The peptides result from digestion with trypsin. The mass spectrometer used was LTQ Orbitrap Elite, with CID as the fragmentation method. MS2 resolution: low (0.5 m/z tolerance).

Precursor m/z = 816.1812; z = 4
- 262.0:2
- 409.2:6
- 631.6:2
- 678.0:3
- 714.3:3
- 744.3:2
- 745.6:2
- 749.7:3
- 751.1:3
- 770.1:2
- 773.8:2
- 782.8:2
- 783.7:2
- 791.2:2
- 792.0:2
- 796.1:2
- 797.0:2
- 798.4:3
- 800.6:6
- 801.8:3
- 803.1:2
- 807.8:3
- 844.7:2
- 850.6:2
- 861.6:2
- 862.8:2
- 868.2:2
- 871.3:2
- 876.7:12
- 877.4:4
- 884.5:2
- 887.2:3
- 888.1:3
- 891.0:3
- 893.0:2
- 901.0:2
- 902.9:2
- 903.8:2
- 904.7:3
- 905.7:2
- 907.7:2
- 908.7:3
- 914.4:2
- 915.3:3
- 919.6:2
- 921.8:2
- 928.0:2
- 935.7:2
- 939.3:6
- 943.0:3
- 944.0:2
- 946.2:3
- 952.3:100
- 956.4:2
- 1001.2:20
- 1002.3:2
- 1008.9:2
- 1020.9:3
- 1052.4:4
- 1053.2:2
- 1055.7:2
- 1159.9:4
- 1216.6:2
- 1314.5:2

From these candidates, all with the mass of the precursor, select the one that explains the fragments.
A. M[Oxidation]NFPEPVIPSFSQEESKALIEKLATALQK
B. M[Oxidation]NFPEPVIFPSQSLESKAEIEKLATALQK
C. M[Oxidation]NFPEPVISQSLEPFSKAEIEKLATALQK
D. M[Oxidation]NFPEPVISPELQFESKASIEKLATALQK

Answer: C

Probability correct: 0.99
Ions assigned: {"y17++": 952.3, "y18++": 1008.9, "y21++": 1159.9, "y24+++": 876.7, "b3+": 409.2, "b6-H2O+": 714.3, "b18-H2O++ or y27+++": 1001.2}